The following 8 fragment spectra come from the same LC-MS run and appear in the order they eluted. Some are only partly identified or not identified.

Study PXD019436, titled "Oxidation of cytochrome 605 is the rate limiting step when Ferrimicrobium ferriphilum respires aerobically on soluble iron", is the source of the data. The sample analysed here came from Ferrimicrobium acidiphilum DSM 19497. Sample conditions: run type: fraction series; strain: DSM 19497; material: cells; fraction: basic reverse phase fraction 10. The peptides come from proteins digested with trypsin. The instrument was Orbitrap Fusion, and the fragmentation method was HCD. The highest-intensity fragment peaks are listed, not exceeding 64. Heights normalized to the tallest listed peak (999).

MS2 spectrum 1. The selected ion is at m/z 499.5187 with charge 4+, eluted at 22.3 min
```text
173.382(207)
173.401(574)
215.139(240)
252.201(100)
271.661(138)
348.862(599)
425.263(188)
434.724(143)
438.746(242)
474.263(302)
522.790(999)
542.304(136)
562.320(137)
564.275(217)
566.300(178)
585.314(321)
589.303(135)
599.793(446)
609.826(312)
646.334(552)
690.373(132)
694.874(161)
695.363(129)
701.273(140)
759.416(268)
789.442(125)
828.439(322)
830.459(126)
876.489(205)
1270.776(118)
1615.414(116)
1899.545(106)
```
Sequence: EIGAHVGLSSPASVQHHLR - very strong, 99%
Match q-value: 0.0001
Protein's organism: Ferrimicrobium acidiphilum
Peaks accounted for: 522.790 is y(9)^2, 348.862 is y(9)^3, 646.334 is b(7)-18, 609.826 is y(11)^2, 474.263 is y(8)^2, 759.416 is b(8)-18, 438.746 is y(7)^2, 215.139 is a(2), 876.489 is y(7), 425.263 is y(3), 566.300 is y(10)^2, 694.874 is y(13)^2, 562.320 is y(4), 542.304 is y(15)^3, 589.303 is b(6)-18, 690.373 is y(5), 789.442 is y(6)

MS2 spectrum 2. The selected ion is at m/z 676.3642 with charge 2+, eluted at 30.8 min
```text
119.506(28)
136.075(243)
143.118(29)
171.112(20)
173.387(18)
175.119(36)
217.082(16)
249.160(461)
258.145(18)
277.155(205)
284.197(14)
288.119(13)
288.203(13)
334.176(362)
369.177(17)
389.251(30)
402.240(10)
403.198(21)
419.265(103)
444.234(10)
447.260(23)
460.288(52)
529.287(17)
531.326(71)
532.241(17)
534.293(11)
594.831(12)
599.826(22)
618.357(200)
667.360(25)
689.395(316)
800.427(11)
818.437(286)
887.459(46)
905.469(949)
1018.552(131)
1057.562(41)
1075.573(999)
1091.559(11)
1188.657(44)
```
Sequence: YLGLSEASAATIR - very strong, 99%
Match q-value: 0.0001
Protein's organism: Ferrimicrobium acidiphilum
Peaks accounted for: 1075.573 is y(11), 905.469 is y(9), 249.160 is a(2), 334.176 is b(3), 689.395 is y(7), 818.437 is y(8), 136.075 is imm(Y), 277.155 is b(2), 618.357 is y(6), 1018.552 is y(10), 419.265 is a(4), 531.326 is y(5), 460.288 is y(4), 887.459 is y(9)-18, 1188.657 is y(12), 1057.562 is y(11)-18, 175.119 is y(1), 389.251 is y(3), 143.118 is internal LG-28, 667.360 is prec-18^2, 447.260 is b(4), 171.112 is internal LG, 258.145 is internal GLS, 529.287 is y(11)-18^2, 217.082 is internal SE, 284.197 is internal LGL, 288.119 is internal SEA, 288.203 is y(2), 594.831 is y(12)^2, 800.427 is y(8)-18, 534.293 is b(5), 444.234 is y(9)-18^2

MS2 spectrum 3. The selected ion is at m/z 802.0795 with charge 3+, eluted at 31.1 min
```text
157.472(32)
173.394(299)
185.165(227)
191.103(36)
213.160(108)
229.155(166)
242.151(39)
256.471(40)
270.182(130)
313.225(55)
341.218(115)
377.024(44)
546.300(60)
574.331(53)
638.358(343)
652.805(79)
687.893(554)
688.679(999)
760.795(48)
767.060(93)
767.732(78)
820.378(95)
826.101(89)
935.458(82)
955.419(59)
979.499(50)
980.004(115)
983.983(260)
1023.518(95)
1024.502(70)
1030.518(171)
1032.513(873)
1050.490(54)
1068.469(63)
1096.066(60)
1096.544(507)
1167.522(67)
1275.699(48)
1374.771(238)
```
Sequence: LVGAPPGYVGYDEGGQLTEAVRR - weak, 60%; or something else - weak, 40%
Peaks accounted for: 1032.513 is y(19)^2, 1096.544 is y(21)^2, 983.983 is y(18)^2, 185.165 is a(2), 270.182 is b(3), 341.218 is b(4), 213.160 is b(2), 935.458 is y(17)^2, 313.225 is a(4), 574.331 is b(7)-18

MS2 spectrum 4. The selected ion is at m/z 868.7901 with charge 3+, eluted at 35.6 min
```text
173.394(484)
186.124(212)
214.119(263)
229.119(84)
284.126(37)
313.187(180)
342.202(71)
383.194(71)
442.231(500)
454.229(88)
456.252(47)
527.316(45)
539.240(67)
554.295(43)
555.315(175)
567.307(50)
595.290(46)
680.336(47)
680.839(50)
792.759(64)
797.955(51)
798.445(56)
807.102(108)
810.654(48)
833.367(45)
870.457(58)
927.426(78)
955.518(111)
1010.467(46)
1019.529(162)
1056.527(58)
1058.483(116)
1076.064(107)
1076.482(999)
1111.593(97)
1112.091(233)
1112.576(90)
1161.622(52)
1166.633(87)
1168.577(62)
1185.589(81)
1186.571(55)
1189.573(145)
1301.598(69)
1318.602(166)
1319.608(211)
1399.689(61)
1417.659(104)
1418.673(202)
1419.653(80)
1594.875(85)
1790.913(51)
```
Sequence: ADPVAIEANEPAFIIYTSGTTAKPK - strong, 90%
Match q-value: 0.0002
Protein's organism: Ferrimicrobium acidiphilum
Peaks accounted for: 1112.091 is y(21)^2 iso1, 1019.529 is y(19)^2, 1076.064 is y(20)^2, 1111.593 is y(21)^2, 454.229 is b(5), 1166.633 is y(11), 1594.875 is y(15), 383.194 is b(4), 797.955 is y(15)^2, 567.307 is b(6), 1010.467 is b(10), 527.316 is y(5)-17, 284.126 is b(3)

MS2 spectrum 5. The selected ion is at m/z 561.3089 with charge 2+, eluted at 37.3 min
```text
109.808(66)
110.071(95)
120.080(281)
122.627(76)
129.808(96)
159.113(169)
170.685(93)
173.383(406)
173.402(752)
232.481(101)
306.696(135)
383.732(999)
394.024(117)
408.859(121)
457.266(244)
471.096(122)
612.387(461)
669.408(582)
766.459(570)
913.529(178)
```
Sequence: (pyro)-QPFPGPGLAVR - strong, 90%
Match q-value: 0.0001
Protein's organism: Ferrimicrobium acidiphilum
Peaks accounted for: 383.732 is y(8)^2, 669.408 is y(7), 766.459 is y(8), 612.387 is y(6), 120.080 is imm(F), 457.266 is y(9)^2, 913.529 is y(9), 306.696 is y(6)^2

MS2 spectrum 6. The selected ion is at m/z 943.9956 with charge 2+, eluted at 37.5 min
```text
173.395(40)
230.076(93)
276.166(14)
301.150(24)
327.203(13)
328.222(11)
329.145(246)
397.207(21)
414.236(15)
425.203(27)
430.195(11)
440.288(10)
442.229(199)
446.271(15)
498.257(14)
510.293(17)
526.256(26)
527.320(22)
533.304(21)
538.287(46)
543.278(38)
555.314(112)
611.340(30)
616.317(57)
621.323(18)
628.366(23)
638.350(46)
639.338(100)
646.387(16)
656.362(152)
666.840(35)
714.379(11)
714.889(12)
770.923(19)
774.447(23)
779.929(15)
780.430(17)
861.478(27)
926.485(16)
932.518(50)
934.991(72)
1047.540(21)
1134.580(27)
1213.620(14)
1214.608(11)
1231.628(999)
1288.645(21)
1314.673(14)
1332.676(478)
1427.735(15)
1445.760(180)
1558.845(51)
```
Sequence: DNVLLTPSDASGALSGITR - very strong, 99%
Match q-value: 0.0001
Protein's organism: Ferrimicrobium acidiphilum
Peaks accounted for: 1231.628 is y(13), 1332.676 is y(14), 329.145 is b(3), 442.229 is b(4), 1445.760 is y(15), 656.362 is b(6), 555.314 is b(5), 639.338 is b(6)-17, 230.076 is b(2), 934.991 is prec-18^2, 616.317 is y(13)^2, 1558.845 is y(16), 932.518 is y(10), 538.287 is b(5)-17, 638.350 is b(6)-18, 666.840 is y(14)^2, 425.203 is b(4)-17, 1134.580 is y(12), 861.478 is y(9), 301.150 is a(3), 774.447 is y(8), 628.366 is a(6), 527.320 is a(5), 533.304 is y(5), 1047.540 is y(11), 770.923 is y(16)-18^2, 780.430 is y(16)^2 iso1, 646.387 is y(6), 446.271 is y(4), 414.236 is a(4), 779.929 is y(16)^2, 1427.735 is y(15)-18, 1213.620 is y(13)-18, 1314.673 is y(14)-18, 276.166 is y(2), 327.203 is internal NVL, 714.379 is y(15)-18^2, 1214.608 is y(13)-17, 328.222 is internal LLT, 440.288 is internal NVLL

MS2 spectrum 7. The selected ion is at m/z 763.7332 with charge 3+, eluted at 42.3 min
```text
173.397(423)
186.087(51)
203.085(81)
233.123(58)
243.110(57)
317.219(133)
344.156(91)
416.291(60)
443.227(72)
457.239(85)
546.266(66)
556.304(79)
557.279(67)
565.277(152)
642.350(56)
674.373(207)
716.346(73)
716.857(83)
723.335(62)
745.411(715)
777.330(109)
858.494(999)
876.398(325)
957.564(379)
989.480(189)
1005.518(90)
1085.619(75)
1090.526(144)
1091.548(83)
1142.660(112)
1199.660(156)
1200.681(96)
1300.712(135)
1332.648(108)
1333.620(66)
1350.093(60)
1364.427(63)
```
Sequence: AMLQDM(ox)AVLTGGQVIAEEVGLK - strong, 90%; or AM(ox)LQDMAVLTGGQVIAEEVGLK - very weak, 10%
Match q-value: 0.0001
Protein's organism: Ferrimicrobium acidiphilum
Peaks accounted for for the leading candidate: 858.494 is y(8), 745.411 is y(7), 957.564 is y(9), 876.398 is b(8), 674.373 is y(6), 989.480 is b(9), 1199.660 is y(12), 1090.526 is b(10), 1300.712 is y(13), 317.219 is y(3), 777.330 is b(7), 344.156 is internal TGGQ, 203.085 is b(2), 1085.619 is y(10), 416.291 is y(4), 243.110 is internal GGQ, 642.350 is y(13)-17^2, 186.087 is internal GQ

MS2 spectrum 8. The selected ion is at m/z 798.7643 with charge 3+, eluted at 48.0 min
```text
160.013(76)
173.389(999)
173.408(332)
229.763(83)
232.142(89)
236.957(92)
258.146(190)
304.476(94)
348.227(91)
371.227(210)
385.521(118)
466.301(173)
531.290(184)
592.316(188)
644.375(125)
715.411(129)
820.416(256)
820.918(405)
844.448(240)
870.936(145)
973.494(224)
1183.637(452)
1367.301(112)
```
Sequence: SVALLVATPEETPIEEALDLAGR - very strong, 99%
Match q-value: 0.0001
Protein's organism: Ferrimicrobium acidiphilum
Peaks accounted for: 1183.637 is y(11), 820.918 is y(15)^2 iso1, 820.416 is y(15)^2, 844.448 is y(8), 973.494 is y(9), 371.227 is b(4), 258.146 is b(3), 592.316 is y(11)^2, 531.290 is y(5), 466.301 is b(5)-18, 870.936 is y(16)^2, 715.411 is y(7), 644.375 is y(6), 232.142 is y(2)